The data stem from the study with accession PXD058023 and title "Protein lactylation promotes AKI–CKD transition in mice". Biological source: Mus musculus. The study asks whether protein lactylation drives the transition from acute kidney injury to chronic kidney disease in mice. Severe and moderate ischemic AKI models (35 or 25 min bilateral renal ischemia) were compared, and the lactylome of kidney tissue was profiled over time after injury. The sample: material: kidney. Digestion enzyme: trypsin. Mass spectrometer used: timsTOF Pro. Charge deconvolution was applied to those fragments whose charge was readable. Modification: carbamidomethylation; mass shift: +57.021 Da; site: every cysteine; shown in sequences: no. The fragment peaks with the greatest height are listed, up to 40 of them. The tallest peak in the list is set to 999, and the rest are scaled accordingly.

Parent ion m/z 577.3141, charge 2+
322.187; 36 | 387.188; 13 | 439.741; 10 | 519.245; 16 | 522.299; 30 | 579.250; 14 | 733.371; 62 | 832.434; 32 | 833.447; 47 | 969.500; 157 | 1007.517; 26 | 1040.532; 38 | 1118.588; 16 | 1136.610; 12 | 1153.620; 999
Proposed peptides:
1. IAHVTLNEEK 99%
Elemental formula: C50H84N14O17
Mass error: -0.2 ppm
Cleavages seen: 8 of 9
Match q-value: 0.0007
Protein: Meprin A subunit alpha (Mep1a, P28825)
Organism: Mus musculus
Residues whose order the peaks leave open: N7-E8
Explained peaks:
322.187  b3+
387.188  y3-H2O+
439.741  b8++
519.245  y4+
522.299  b5+
733.371  y6+
832.434  y7+
969.500  y8+
1007.517  b9+
1040.532  y9+
1153.620  p+